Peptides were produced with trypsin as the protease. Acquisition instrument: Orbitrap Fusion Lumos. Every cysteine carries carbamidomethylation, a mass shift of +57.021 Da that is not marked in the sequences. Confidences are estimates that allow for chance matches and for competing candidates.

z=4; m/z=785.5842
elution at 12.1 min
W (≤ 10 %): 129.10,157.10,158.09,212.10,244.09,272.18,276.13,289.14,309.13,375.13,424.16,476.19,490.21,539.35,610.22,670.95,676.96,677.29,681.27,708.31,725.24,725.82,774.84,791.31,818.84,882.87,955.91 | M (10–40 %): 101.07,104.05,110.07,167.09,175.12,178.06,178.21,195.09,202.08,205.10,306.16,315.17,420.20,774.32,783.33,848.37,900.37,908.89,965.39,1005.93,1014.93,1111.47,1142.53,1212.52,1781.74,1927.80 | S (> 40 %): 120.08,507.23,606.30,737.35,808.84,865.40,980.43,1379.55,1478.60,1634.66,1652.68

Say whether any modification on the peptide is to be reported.
Nope.

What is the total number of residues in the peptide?
The peptide has 28 residues.

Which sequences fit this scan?
GHNDGEDSLTHTDVSSFQTMDQMVSNMR - 0.99

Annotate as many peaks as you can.
175.12 y1; 306.16 y2; 420.20 y3; 507.23 y4; 606.30 y5; 737.35 y6; 865.40 y7; 980.43 y8; 1111.47 y9; 1212.52 y10; 195.09 b2; 309.13 b3; 424.16 b4; 610.22 b6; 725.24 b7; 1379.55 b13; 1478.60 b14; 783.33 b15^2+; 1652.68 b16; 900.37 b17^2+; 1927.80 b18; 1014.93 b19^2+; 676.96 b19^3+; 158.09 y1-NH3; 289.14 y2-NH3; 490.21 y4-NH3; 848.37 y7-NH3; 681.27 b13-H2O^2+; 774.32 b15-H2O^2+; 1634.66 b16-H2O; 1781.74 b17-H2O; 955.91 b18-NH3^2+; 1005.93 b19-H2O^2+; 167.09 a2; 202.08 int. SN; 244.09 int. DQ; 276.13 int. FQ; 375.13 int. MDQ; 101.07 immonium Q; 104.05 immonium M; 110.07 immonium H; 120.08 immonium F

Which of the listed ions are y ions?
y1, y2, y3, y4, y5, y6, y7, y8, y9 and y10.

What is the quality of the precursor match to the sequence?
Taking 785.5842 as the calculated m/z, the error equals 0.0 ppm.

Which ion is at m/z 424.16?
Ion: b4. m/z: 424.16. Corresponds to the first 4 residues (GHND), charge 1+.